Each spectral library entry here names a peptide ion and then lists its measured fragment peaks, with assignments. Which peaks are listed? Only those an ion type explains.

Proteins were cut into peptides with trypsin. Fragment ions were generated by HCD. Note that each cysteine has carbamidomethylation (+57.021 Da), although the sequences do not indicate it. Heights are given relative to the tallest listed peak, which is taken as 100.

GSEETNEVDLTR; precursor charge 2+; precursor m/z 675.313
1076.525 45 <y9>
947.476 100 <y8>
846.430 74 <y7>
829.396 6 <y7-NH3>
732.389 46 <y6>
714.376 10 <y6-H2O>
603.345 60 <y5>
601.211 7 <b6-NH3>
504.276 51 <y4>
389.248 39 <y3>
276.166 20 <y2>
274.103 7 <b3>
259.141 5 <y2-NH3>
259.092 19 <internal-EE>
256.092 44 <b3-H2O>
241.082 8 <internal-EE-H2O>
231.096 6 <internal-ET>
217.082 6 <internal-SE>
213.086 5 <internal-ET-H2O>
199.071 3 <internal-SE-H2O>
175.119 24 <y1>
145.060 5 <b2>
Assignment confidence: very strong, 99%

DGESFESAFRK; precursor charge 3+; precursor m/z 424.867
971.496 8 <y8>
884.466 14 <y7>
737.393 86 <y6>
719.381 17 <y6-H2O>
608.350 100 <y5>
590.343 7 <y5-H2O>
579.282 3 <y10++>
541.766 16 <y9-H2O++>
521.318 33 <y4>
486.250 28 <y8++>
477.246 2 <y8-H2O++>
462.247 7 <internal-SAFR>
450.283 25 <y3>
442.732 14 <y7++>
369.202 10 <y6++>
364.150 6 <internal-ESF>
360.195 30 <y6-H2O++>
346.139 8 <internal-ESF-H2O>
304.679 12 <y5++>
303.213 7 <y2>
302.098 8 <b3>
286.185 3 <y2-NH3>
284.088 7 <b3-H2O>
277.118 13 <internal-FE>
274.103 5 <a3>
261.163 6 <y4++>
249.123 13 <internal-FE-CO>
235.107 28 <internal-SF>
217.080 3 <internal-ES>
207.112 91 <internal-SF-CO>
199.071 8 <internal-ES-H2O>
189.087 3 <internal-ES-CO>
187.071 13 <internal-GE>
173.056 21 <b2>
159.076 10 <internal-SA>
155.045 9 <b2-H2O>
147.112 5 <y1>
145.061 24 <a2>
141.065 7 <internal-SA-H2O>
Assignment confidence: very strong, 99%

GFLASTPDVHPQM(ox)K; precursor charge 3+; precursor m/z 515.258
967.464 43 <y8>
903.468 33 <y8-CH4SO>
870.415 8 <y7>
806.414 5 <y7-CH4SO>
755.388 14 <y6>
656.317 16 <y5>
613.797 10 <y11++>
578.275 4 <y10++>
534.763 13 <y9++>
525.756 9 <y9-H2O++>
519.259 70 <y4>
502.763 3 <y9-CH4SO++>
484.235 72 <y8++>
455.261 30 <y4-CH4SO>
452.239 29 <y8-CH4SO++>
449.213 20 <internal-PDVH>
378.198 9 <y6++>
318.180 24 <b3>
312.155 9 <internal-PDV>
294.149 13 <y2>
237.134 7 <internal-VH>
226.118 8 <internal-PQ>
213.086 20 <internal-PD>
205.097 56 <b2>
189.086 11 <internal-ST>
185.128 17 <internal-LA>
185.092 3 <internal-PD-CO>
177.102 100 <a2>
161.091 5 <internal-ST-CO>
159.076 18 <internal-AS>
157.133 21 <internal-LA-CO>
147.112 28 <y1>
Assignment confidence: very strong, 99%